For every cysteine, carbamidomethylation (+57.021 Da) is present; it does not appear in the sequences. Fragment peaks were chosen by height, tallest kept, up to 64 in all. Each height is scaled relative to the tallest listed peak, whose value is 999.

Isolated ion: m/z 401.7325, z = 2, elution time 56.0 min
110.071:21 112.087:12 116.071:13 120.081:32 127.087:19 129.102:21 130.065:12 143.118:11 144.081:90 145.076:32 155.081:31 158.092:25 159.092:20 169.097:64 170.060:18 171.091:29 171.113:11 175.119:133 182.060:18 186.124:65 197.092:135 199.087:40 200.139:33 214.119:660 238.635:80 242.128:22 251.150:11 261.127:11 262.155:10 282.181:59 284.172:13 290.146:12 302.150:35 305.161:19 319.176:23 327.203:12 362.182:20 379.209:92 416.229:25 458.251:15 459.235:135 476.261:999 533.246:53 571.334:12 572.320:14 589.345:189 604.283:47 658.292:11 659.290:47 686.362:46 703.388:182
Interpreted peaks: {"175.119": "y1 +R", "379.209": "y3 +GF", "476.261": "y4 +P", "238.635": "y4++", "589.345": "y5 +I", "703.388": "y6 +N", "214.119": "b2 +VN", "327.203": "b3 +I", "158.092": "y1-NH3", "305.161": "y2-NH3", "362.182": "y3-NH3", "458.251": "y4-H2O", "459.235": "y4-NH3", "572.320": "y5-NH3", "686.362": "y6-NH3", "197.092": "b2-NH3", "186.124": "a2", "127.087": "internal PG-CO", "155.081": "internal PG", "302.150": "internal PGF", "112.087": "immonium R-NH3", "120.081": "immonium F"}
Call: VNIPGFR [99%]
Modified residues: none
Molecular formula: C37H59N11O9
Theoretical neutral mass: 801.4497 Da
Precursor mass error: +0.9 ppm
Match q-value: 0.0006
Order not fixed by the main ion series: G5-F6

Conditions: The protease here was trypsin. Instrument = Orbitrap Exploris 480; fragmentation = HCD.